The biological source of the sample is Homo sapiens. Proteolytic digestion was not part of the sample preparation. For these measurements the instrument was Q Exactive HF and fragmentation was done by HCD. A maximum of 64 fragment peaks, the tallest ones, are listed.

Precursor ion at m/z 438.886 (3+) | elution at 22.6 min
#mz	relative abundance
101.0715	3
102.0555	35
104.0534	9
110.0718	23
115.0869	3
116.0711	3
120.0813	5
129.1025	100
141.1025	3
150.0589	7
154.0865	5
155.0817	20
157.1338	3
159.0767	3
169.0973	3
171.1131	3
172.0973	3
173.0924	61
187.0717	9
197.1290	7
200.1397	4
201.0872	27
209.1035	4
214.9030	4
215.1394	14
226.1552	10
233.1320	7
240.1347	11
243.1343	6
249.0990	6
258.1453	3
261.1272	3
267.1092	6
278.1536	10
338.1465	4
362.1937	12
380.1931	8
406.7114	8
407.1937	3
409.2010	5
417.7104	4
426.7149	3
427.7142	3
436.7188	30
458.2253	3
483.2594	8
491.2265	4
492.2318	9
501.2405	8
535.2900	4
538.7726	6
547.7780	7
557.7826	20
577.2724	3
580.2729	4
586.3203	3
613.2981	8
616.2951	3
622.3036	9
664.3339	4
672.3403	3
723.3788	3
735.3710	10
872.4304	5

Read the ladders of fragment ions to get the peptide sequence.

Taking the precursor at m/z 438.886 with its charge of 3+, we get a neutral mass of 1313.636 Da.

Beginning at water plus a proton (19.018), read the y ions from the C-terminus:
y1 150.0589: +131.0411 = M
y2 278.1536: +128.0947 = K
y3 407.1937: +129.0401 = E
y4 535.2900: +128.0963 = K
y5 664.3339: +129.0439 = E
y6 735.3710: +71.0371 = A
y7 872.4304: +137.0594 = H
Spacing between the final y ion and MH+: 442.21 = a gap, left open

b series | from N-terminus | start H+ (1.007):
b2 201.0872: +200.0799 = possibly A + E, or C + P
b 580.2729: +379.1857 = a gap, left open

b 201.0872 plus y 872.4304 differs from the neutral mass plus two protons by 242.13 = possibly E + L/I, or K + N

From these steps alone: <200.0799><242.13>HAEKEKM.

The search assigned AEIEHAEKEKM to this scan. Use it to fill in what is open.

200.0799 = AE (calculated 200.080)
242.13 = IE (calculated 242.127)
Total: 1313.629 Da calculated, 1313.636 Da from the precursor.

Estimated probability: 99%
Assignments:
173.0924 → a2
102.0555 → imm. E
436.7188 → y7 2+
201.0872 → b2
110.0718 → imm. H
557.7826 → y9 2+
215.1394 → int(EI-CO)
240.1347 → int(EK-H2O)
278.1536 → y2
735.3710 → y6
104.0534 → imm. M
622.3036 → y10 2+
492.2318 → y8-H2O 2+
501.2405 → y8 2+
380.1931 → int(IEH)
613.2981 → y10-H2O 2+
150.0589 → y1
243.1343 → int(EI)
249.0990 → int(EH-H2O)
267.1092 → int(EH)
872.4304 → y7
535.2900 → y4
209.1035 → int(HA)
664.3339 → y5
338.1465 → int(EHA)
580.2729 → b5
261.1272 → y2-NH3
258.1453 → int(EK)
427.7142 → y7-H2O 2+
458.2253 → int(AEKE)
407.1937 → y3